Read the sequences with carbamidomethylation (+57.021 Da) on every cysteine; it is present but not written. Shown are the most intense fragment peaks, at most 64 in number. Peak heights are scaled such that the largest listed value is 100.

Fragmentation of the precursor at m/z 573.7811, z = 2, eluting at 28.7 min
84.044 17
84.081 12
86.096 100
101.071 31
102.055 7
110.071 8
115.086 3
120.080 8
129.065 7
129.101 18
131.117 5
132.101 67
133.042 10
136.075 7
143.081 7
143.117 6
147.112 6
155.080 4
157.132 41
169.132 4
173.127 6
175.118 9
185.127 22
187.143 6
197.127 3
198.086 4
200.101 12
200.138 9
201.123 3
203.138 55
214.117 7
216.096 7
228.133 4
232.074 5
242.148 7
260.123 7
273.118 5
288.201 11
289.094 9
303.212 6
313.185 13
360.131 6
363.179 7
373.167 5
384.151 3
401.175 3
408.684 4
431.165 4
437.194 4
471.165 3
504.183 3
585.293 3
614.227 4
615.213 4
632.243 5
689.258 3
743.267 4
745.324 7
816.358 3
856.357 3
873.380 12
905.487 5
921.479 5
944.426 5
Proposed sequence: ALQSGQCAGAAL (confidence 99%)
Mods: only the fixed ones
Monoisotopic mass: 1145.5499 Da
Mass error: -2.0 ppm
Intensity explained: 68%
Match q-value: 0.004
Protein: D-3-phosphoglycerate dehydrogenase (PHGDH, O43175)
Position in protein: 248-259
Organism: Homo sapiens
Measured neutral mass: 1145.548 Da
Termini: one end was not made by the enzyme
Order not fixed by the main ion series: A1-L2, S4-Q6
Peaks accounted for: 132.101 is y1 | 203.138 is y2 | 185.127 is b2 | 313.185 is b3 | 585.293 is b6 | 745.324 is b7 | 816.358 is b8 | 873.380 is b9 | 944.426 is b10 | 856.357 is b9-NH3 | 157.132 is a2 | 115.086 is int(AA-CO) | 129.065 is int(AG) | 143.081 is int(AA) | 198.086 is int(QS-H2O) | 200.101 is int(AGA) | 216.096 is int(QS) | 232.074 is int(CA) | 242.148 is int(LQ) | 273.118 is int(QSG) | 289.094 is int(QC) | 360.131 is int(QCA) | 401.175 is int(QSGQ) | 84.044 is imm(Q-NH3) | 86.096 is imm(L/I) | 101.071 is imm(Q) | 133.042 is imm(C(cam))

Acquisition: The material is from Homo sapiens. The study asks how CAD (trifunctional carbamoyl-phosphate synthase, aspartate transcarbamoylase, dihydroorotase) promotes cancer cell proliferation. FLAG-tagged CAD was affinity-purified from stably expressing HepG2 cells, and co-purifying proteins were identified by tandem mass spectrometry. Sample details: strain: HepG2; material: cell lysate; genotype: stable expression of FLAG-tagged CAD; treatment: pull-down with bait FLAG-CAD; extract: anti-FLAG M2 affinity purification, on-bead tryptic digest. Proteins were subjected to digestion with trypsin. Note that the data were acquired on Q Exactive with HCD fragmentation.